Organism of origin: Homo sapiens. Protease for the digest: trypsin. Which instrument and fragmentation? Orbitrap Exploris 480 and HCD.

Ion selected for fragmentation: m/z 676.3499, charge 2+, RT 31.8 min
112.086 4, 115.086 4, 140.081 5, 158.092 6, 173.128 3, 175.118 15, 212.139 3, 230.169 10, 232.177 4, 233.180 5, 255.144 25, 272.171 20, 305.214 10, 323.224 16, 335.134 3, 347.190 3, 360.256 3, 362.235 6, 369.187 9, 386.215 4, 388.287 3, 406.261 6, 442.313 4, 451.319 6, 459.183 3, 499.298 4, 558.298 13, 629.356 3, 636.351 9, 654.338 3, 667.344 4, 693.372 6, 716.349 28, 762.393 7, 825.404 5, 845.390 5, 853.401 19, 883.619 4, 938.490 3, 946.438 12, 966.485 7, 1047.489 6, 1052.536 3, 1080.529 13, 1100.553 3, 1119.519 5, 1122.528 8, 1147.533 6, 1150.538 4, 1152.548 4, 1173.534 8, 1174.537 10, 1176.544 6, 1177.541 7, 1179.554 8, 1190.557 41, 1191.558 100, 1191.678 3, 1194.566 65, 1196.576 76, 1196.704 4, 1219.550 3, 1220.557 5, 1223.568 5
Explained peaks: 175.118 y1; 272.171 y2; 386.215 y3; 499.298 y4; 716.349 y6; 845.390 y7; 946.438 y8; 406.261 b1; 636.351 b3; 693.372 b4; 853.401 b5; 966.485 b6; 1080.529 b7; 158.092 y1-17; 255.144 y2-17; 369.187 y3-17; 825.404 a5; 938.490 a6; 1052.536 a7; 667.344 prec-18^2; 112.086 imm. R-17; 305.214 tag ion
Peptide matches:
  [TMTpro]-TTEGC[Carbamidomethyl]LNPR [99%]
Modified residues: a TMTpro tag on the N-terminus and carbamidomethylation on C5
Chemical formula: C49[13C]7H95N15[15N]2O19S
Calculated monoisotopic mass: 1350.6886 Da
Precursor mass error: -2.5 ppm
Protein match: Integrin beta-2 (ITGB2, P05107)
Residues: 578-586
Taxon: Homo sapiens
Precursor neutral mass: 1350.685 Da
Order taken from the database: none